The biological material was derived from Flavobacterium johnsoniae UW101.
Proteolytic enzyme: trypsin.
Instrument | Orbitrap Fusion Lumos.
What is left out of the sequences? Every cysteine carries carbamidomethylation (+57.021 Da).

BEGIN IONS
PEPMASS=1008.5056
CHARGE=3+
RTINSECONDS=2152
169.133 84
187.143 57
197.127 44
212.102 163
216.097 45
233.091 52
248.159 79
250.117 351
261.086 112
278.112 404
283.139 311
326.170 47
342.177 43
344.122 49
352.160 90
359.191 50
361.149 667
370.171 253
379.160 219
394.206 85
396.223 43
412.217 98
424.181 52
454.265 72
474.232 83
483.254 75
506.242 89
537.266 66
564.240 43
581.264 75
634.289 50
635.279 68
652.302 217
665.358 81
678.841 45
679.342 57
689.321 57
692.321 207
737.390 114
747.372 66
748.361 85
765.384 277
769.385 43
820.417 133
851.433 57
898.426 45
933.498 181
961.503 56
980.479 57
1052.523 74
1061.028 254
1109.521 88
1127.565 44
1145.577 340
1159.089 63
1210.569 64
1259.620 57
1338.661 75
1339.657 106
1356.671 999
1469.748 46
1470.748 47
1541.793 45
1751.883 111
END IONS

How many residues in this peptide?
It has 28 residues.

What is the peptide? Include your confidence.
NYTIGGTPVPGQSPNAIPNPDLKWEETK - 99%

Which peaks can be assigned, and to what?
y_11 (1356.67) | b_3-H2O (361.15) | b_2 (278.11) | a_2 (250.12) | y_9 (1145.58) | internal-PGQ (283.14) | y_19++ (1061.03) | internal-PGQS (370.17) | b_3 (379.16) | y_5 (692.32) | y_7 (933.50) | internal-PN (212.10) | y_6 (820.42) | b_2-NH3 (261.09) | y_15 (1751.88) | y_11-NH3 (1339.66) | y_4 (506.24) | internal-PV-CO (169.13) | b_4-H2O (474.23) | internal-PNPDLK (665.36) | y_2 (248.16) | internal-PGQSPN (581.26) | y_11-H2O (1338.66) | y_19-NH3++ (1052.52) | internal-PDLK (454.27) | internal-PNPDL (537.27) | y_21++ (1159.09) | y_11++ isotope (679.34) | b_7-H2O (689.32) | y_10 (1259.62) | internal-PNPD (424.18) | y_3-H2O (359.19) | internal-PDL (326.17) | y_12 isotope (1470.75) | y_12 (1469.75) | y_11++ (678.84) | internal-QS (216.10) | y_9-H2O (1127.57) | internal-PV (197.13) | internal-PDLKWE (769.39) | internal-PNAI (396.22)

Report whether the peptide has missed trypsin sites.
Cleavage was missed after K23, for a total of 1.

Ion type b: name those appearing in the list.
b2 and b3.